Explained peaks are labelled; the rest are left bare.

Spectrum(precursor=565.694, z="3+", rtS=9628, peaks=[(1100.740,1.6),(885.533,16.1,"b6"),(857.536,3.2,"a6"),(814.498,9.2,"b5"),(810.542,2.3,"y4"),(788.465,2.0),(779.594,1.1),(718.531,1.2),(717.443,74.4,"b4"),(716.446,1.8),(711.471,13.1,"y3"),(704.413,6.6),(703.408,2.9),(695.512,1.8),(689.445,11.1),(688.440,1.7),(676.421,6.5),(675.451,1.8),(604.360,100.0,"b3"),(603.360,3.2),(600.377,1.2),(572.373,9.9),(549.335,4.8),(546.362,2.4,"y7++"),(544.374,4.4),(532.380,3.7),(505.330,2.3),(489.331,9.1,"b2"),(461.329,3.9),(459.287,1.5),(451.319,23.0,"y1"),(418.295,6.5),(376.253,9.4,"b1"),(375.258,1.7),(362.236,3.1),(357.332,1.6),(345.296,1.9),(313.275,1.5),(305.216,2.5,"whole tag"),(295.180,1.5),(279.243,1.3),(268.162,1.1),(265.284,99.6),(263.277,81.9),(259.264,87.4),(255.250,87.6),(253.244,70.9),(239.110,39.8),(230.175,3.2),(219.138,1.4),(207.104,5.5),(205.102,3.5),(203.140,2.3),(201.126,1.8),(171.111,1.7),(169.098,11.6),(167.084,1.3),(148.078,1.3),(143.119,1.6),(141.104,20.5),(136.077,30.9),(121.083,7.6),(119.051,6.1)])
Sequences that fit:
* (+304.21)-ALDLPAVFLK(+304.21): 99%
Modified residues: a TMTpro tag on the N-terminus and a TMTpro tag on K10; Chemical formula: C69[13C]14H137N13[15N]4O19; Monoisotopic mass: 1694.0628 Da; Explained intensity: 29%; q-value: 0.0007; Observed mass: 1694.060 Da; Residues whose order the peaks leave open: F8-L9

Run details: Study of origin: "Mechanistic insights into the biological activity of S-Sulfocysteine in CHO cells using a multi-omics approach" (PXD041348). organism=Cricetulus griseus. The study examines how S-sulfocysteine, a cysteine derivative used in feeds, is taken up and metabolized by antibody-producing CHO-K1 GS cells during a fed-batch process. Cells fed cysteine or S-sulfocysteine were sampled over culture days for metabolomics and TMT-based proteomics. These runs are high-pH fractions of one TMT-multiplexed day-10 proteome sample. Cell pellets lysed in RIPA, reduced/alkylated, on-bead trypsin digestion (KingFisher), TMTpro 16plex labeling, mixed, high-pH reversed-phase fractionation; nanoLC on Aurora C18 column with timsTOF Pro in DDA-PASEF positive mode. Sample conditions: run type: fraction series; strain: CHO-K1 GS; material: cells; extract: tryptic peptides, high pH reversed-phase fraction; fraction: fraction 4. The enzyme used for digestion was trypsin. Acquired on timsTOF Pro.